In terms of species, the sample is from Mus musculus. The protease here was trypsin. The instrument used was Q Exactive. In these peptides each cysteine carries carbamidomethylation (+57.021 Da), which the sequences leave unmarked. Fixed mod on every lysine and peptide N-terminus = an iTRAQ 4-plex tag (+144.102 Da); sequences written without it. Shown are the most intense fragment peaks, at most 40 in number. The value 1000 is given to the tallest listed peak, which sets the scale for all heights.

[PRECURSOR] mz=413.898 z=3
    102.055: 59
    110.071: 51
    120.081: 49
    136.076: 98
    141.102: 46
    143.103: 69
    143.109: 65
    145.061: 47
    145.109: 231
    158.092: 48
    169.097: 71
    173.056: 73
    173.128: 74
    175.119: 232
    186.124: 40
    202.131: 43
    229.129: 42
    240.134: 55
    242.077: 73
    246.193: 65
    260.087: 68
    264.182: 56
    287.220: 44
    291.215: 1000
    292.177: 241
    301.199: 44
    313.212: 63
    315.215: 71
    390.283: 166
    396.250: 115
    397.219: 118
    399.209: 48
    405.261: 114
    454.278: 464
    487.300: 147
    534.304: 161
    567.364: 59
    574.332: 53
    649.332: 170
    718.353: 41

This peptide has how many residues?
8 amino acid residues.

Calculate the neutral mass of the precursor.
In daltons, 1238.672, from (m/z − 1.00728) × 3.

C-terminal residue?
That is lysine (K).

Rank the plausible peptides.
FLEDSNVK
Certainty: 0.99

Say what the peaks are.
- 291.215: y1
- 292.177: b1
- 145.109: intact tag
- 649.332: b4
- 390.283: y2
- 534.304: b3
- 487.300: y3-NH3
- 405.261: b2
- 102.055: E immonium
- 264.182: a1
- 574.332: y4-NH3
- 120.081: F immonium
- 718.353: b5-H2O

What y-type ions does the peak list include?
y1 and y2.

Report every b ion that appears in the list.
b1, b2, b3 and b4.

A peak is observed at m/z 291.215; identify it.
The signal at m/z 291.215 corresponds to y1, namely the last residue (K), charge 1+.

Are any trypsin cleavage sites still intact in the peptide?
Missed cleavages: none.